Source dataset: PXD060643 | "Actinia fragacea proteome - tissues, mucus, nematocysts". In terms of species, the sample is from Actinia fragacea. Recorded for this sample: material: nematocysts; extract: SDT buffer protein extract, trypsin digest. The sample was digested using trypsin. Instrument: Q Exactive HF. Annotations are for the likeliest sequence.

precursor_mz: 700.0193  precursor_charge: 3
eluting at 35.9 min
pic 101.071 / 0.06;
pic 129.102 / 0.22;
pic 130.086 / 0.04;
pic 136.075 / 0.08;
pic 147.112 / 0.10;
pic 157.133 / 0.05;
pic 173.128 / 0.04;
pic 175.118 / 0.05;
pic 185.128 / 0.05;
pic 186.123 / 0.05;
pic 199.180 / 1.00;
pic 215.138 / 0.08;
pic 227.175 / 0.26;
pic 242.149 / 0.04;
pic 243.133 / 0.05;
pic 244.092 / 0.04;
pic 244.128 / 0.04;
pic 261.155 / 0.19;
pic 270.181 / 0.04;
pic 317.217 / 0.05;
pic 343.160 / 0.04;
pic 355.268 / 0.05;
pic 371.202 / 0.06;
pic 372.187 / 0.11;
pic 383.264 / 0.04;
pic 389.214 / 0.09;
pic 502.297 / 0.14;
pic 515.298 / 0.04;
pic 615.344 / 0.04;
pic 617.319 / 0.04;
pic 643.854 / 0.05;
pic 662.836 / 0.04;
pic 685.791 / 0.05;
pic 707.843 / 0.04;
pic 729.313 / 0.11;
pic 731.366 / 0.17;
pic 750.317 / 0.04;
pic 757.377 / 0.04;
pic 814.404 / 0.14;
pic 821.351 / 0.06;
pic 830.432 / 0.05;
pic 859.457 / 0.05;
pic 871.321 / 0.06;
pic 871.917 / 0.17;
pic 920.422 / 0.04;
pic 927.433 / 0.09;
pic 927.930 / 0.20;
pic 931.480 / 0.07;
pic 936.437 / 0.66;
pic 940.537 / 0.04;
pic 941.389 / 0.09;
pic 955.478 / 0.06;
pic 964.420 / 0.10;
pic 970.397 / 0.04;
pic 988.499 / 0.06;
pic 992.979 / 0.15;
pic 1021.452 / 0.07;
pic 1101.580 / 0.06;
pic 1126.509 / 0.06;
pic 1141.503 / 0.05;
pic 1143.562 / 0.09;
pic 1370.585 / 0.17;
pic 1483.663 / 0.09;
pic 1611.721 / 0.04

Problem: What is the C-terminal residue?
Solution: That is lysine (K).

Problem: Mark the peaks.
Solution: imm(Q) at 101.071; y1-H2O at 129.102; y1-NH3 at 130.086; y1 at 147.112; a2 at 199.180; internal IE-CO at 215.138; b2 at 227.175; internal IQ at 242.149; internal IE at 243.133; y2-NH3 at 244.128; y2 at 261.155; internal NDI at 343.160; y3-H2O at 371.202; y3-NH3 at 372.187; y3 at 389.214; y4 at 502.297; y5 at 617.319; y12(2+) at 707.843; y6 at 731.366; y13(2+) at 757.377; y14(2+) at 814.404; y7 at 830.432; y15(2+) at 871.917; y16-H2O(2+) at 927.433; y16-NH3(2+) at 927.930; y8 at 931.480; y16(2+) at 936.437; b8 at 955.478; y17(2+) at 992.979; y10 at 1143.562

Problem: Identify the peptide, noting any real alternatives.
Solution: LIEDNVRDPDTVNDIQNK
How sure: 0.99
Alternatives: none

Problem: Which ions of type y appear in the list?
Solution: y1, y2, y3, y4, y5, y6, y7, y8, y10, y12, y13, y14, y15, y16 and y17.

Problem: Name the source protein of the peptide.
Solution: Nesprin-1-like (LOC116308019, A0A6P8J3K3, Actinia tenebrosa), residues 8186 to 8203.

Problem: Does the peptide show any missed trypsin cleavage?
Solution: The sequence shows 1: after R7.